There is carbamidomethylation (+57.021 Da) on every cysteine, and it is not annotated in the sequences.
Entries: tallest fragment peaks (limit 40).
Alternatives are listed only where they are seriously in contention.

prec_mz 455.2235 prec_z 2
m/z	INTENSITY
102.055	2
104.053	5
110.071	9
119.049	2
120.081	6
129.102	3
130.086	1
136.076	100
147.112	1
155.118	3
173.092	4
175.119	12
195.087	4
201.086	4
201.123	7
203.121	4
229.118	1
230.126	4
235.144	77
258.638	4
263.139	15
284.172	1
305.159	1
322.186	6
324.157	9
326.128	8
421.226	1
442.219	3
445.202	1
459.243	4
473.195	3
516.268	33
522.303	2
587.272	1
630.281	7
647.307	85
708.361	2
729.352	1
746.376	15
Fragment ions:
- y1, 175.119
- y2, 322.186
- y3, 459.243
- y4, 516.268
- y4++, 258.638
- y5, 647.307
- y5++, 324.157
- y6, 746.376
- b2, 263.139
- y2-NH3, 305.159
- y3-NH3, 442.219
- y5-NH3, 630.281
- y6-NH3, 729.352
- a2, 235.144
- int GH, 195.087
- int MGH, 326.128
- int MGHF, 473.195
- M immonium, 104.053
- H immonium, 110.071
- F immonium, 120.081
- Y immonium, 136.076
Match: YVMGHFR
Reliability: confident, 99%
Mods: none
Calculated monoisotopic mass: 908.4327 Da
Precursor error: -0.3 ppm
Matched intensity: 90%
Cleavages seen: 6 of 6
Protein's organism: Homo sapiens
Residues whose order the peaks leave open: none

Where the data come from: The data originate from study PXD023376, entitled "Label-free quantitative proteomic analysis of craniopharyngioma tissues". Derived from Homo sapiens. The sample: material: tumor tissue; clinical group: adamantinomatous craniopharyngioma. Cleavage enzyme: trypsin. For these measurements the instrument was Q Exactive Plus and fragmentation was done by HCD.